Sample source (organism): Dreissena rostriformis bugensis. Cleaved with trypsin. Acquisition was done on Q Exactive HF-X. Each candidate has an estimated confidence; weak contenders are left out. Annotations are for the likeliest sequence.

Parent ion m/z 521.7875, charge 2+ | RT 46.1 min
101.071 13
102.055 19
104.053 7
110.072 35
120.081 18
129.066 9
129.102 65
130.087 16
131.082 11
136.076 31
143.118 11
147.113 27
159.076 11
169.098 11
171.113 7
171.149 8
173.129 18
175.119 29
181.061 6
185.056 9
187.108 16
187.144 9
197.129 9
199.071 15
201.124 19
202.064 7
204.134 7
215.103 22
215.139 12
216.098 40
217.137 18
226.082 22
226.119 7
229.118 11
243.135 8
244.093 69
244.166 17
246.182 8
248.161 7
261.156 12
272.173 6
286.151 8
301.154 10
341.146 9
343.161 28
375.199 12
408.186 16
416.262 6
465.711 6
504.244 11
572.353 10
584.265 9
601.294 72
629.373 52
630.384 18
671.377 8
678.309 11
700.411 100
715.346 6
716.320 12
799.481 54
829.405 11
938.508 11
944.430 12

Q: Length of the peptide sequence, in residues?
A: 10 residues long.

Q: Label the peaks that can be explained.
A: imm(Q) at 101.071, imm(E) at 102.055, y1 at 175.119, a2 at 216.098, b2-H2O at 226.082, b2 at 244.093, y2-NH3 at 286.151, b3 at 343.161, y3 at 416.262, y5 at 572.353, y6 at 629.373, y7 at 700.411, y8 at 799.481

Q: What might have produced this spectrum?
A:
- NEVAGGVIQR	99%